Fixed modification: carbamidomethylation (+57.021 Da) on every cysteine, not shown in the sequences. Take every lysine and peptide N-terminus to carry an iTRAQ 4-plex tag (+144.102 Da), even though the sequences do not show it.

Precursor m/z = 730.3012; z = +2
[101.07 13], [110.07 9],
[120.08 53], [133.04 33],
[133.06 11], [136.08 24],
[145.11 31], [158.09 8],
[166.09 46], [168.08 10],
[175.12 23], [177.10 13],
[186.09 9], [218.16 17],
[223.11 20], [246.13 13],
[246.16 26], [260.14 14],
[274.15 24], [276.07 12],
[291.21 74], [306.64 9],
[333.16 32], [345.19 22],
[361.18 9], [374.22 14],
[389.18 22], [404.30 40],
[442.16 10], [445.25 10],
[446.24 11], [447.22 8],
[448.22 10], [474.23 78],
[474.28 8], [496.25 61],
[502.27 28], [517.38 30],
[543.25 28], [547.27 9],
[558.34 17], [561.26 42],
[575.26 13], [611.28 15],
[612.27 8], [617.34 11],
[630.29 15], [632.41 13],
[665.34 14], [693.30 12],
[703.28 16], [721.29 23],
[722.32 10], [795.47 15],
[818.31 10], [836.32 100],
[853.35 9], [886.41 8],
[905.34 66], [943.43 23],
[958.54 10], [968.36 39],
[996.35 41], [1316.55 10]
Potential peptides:
#1 EAESCDCLQGF, 0.99
Formula: C56[13C]3H90N15[15N]O23S2
Theoretical neutral mass: 1458.5877 Da
Mass error: +0.1 ppm
Bonds covered: 9 of 10
Precursor neutral mass: 1458.588 Da
Order not shown by the fragments: L8-Q9
Fragment ions:
[101.07 13] imm Q, [110.07 9] unassigned,
[120.08 53] imm F, [133.04 33] imm C(cam),
[133.06 11] unassigned, [136.08 24] unassigned,
[145.11 31] tag ion, [158.09 8] int(QG-CO),
[166.09 46] y1, [168.08 10] unassigned,
[175.12 23] unassigned, [177.10 13] unassigned,
[186.09 9] int(QG), [218.16 17] unassigned,
[223.11 20] y2, [246.13 13] unassigned,
[246.16 26] a1, [260.14 14] unassigned,
[274.15 24] b1, [276.07 12] int(CD),
[291.21 74] unassigned, [306.64 9] unassigned,
[333.16 32] y3-H2O, [345.19 22] b2,
[361.18 9] unassigned, [374.22 14] unassigned,
[389.18 22] unassigned, [404.30 40] unassigned,
[442.16 10] unassigned, [445.25 10] unassigned,
[446.24 11] a3, [447.22 8] y4-NH3,
[448.22 10] unassigned, [474.23 78] b3,
[474.28 8] unassigned, [496.25 61] unassigned,
[502.27 28] unassigned, [517.38 30] unassigned,
[543.25 28] b4-H2O, [547.27 9] unassigned,
[558.34 17] unassigned, [561.26 42] b4,
[575.26 13] unassigned, [611.28 15] unassigned,
[612.27 8] unassigned, [617.34 11] unassigned,
[630.29 15] unassigned, [632.41 13] unassigned,
[665.34 14] unassigned, [693.30 12] a5,
[703.28 16] b5-H2O, [721.29 23] b5,
[722.32 10] unassigned, [795.47 15] unassigned,
[818.31 10] b6-H2O, [836.32 100] b6,
[853.35 9] unassigned, [886.41 8] unassigned,
[905.34 66] unassigned, [943.43 23] unassigned,
[958.54 10] unassigned, [968.36 39] y8-H2O,
[996.35 41] b7, [1316.55 10] unassigned

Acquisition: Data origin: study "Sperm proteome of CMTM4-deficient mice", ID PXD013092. Organism: Mus musculus. Experimental condition: material: sperm; itraq mix: Cmtm4 knockout and wild type. Protease used: trypsin. Note that the instrument was Q Exactive.